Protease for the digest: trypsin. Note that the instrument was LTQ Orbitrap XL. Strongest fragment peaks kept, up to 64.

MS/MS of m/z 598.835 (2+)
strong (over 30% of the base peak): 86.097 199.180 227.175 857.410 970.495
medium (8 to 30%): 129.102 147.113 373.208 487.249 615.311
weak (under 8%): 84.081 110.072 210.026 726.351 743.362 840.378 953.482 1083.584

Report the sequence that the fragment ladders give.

From precursor m/z 598.835 and charge 2+, the neutral mass comes to 1195.655 Da.

In the y series, reading runs from the C-terminus and begins at water plus a proton (19.018):
y1 147.113: +128.095 = K
y3 373.208: +226.095 = a mass that would fit E + P
y4 487.249: +114.041 = N
y5 615.311: +128.062 = Q
y6 743.362: +128.051 = Q
y7 857.410: +114.048 = N
y8 970.495: +113.085 = L/I
y9 1083.584: +113.089 = L/I
Interval from the last y ion to the full peptide (MH+): 113.08 = L/I

The steps fix LLLNQQN<gap 226.095>K, where a mass stands for residues that they leave open. L = Leu or Ile.

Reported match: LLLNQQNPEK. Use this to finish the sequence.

The gap of 226.095 is PE, calculated 226.095.
Calculated mass 1195.656 Da; observed 1195.655 Da.

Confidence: 0.99
Fragment ions: 147.113 y1+, 373.208 y3+, 487.249 y4+, 615.311 y5+, 743.362 y6+, 857.410 y7+, 970.495 y8+, 1083.584 y9+, 227.175 b2+, 129.102 y1-H2O+, 840.378 y7-NH3+, 199.180 a2+, 84.081 K-NH3 immonium, 86.097 L/I immonium